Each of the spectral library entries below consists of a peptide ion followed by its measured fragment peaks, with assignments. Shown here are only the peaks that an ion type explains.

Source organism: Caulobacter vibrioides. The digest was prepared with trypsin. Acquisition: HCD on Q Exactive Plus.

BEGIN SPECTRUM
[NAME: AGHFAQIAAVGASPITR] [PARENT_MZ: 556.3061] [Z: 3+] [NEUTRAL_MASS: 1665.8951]
871.501  20.6 y9
867.444  24.3 b9
800.465  21.9 y8
796.406  17.3 b8
725.371  19.2 b7
701.394  100.0 y7
644.374  19.9 y6
612.288  24.9 b6
573.336  18.4 y5
486.305  21.0 y4
484.231  9.5 b5
469.277  3.6 y4-NH3
413.191  9.3 b4
398.708  9.8 b8++
363.189  10.7 b7++
306.647  3.9 b6++
266.123  6.9 b3
259.140  3.6 y2-NH3
243.655  7.5 y4++
185.128  3.3 IA internal
175.119  23.8 y1
157.133  3.1 IA-CO internal
157.097  6.9 VG internal
143.081  6.6 AA internal
129.102  8.6 VG-CO internal
120.081  12.9 Imm-F
END SPECTRUM
Confidence: 99%

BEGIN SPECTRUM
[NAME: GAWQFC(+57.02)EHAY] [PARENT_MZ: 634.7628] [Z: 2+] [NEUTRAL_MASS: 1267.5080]
937.356  12.7 y7-NH3
826.317  19.4 y6
679.249  6.5 y5
390.176  11.2 y3
315.145  18.7 b3
235.108  6.3 y2-H2O
209.104  5.3 HA internal
159.092  100.0 Imm-W
136.076  15.3 Imm-Y
129.066  5.4 b2
120.081  7.4 Imm-F
110.071  10.5 Imm-H
101.072  13.9 a2
END SPECTRUM
Confidence: 99%

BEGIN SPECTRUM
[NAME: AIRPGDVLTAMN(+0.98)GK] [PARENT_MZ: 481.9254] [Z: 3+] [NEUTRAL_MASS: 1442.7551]
822.485  8.3 b8
794.487  7.8 a8
735.374  6.1 y7
709.398  58.5 b7
622.286  30.1 y6
610.331  100.0 b6
604.277  2.6 y6-H2O
521.240  17.3 y5
450.201  25.3 y4
432.191  6.3 y4-H2O
426.208  2.4 RPGD internal
341.233  3.1 b3
319.161  46.4 y3
301.150  8.3 y3-H2O
270.108  5.6 PGD internal
204.134  41.9 y2
186.124  3.8 y2-H2O
185.128  2.4 b2
173.092  11.0 TA internal
157.133  13.8 a2
147.112  3.2 y1
145.097  9.0 TA-CO internal
130.086  7.4 y1-NH3
129.102  20.8 y1-H2O
104.053  7.7 Imm-M
END SPECTRUM
Confidence: 99%